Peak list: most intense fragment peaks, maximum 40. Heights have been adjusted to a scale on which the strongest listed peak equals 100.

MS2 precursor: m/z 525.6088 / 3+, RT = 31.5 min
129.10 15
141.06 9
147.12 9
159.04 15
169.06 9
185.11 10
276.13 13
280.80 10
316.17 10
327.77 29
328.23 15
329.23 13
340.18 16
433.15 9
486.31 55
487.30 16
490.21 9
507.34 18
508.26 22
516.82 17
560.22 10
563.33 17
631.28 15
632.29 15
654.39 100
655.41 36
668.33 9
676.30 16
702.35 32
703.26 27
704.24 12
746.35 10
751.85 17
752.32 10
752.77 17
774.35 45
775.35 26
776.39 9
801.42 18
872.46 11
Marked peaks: 147.12 (y1) | 774.35 (y8) | 508.26 (y10^2) | 560.22 (b4) | 801.42 (b6) | 872.46 (b7) | 129.10 (y1-H2O) | 276.13 (y2-H2O) | 159.04 (imm W) | 775.35 (y8+i)
Candidate: YPWIQLAGHAGSFK
Est. probability: 0.90
PTMs: none
Elemental formula: C76H107N19O18
Calculated mass: 1573.8041 Da
Share of listed intensity explained: 24%
Bond coverage: 4 of 13
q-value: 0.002
Organism: Mus musculus
Order taken from the database: Y1-I4, Q5-L6, G8-F13

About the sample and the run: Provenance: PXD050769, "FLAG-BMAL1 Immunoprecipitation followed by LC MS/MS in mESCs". The sample comes from Mus musculus. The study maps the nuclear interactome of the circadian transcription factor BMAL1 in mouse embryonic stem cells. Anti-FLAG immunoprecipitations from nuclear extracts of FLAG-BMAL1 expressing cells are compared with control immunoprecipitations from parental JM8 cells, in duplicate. Sample conditions: strain: JM8 embryonic stem cells; material: nuclear extract; treatment: anti-FLAG immunoprecipitation; extract: anti-FLAG pull-down, on-bead tryptic digest. Proteins were proteolysed with trypsin. Mass spectrometer LTQ Orbitrap, fragmentation HCD. Expect fragment mass errors of up to 0.5 m/z.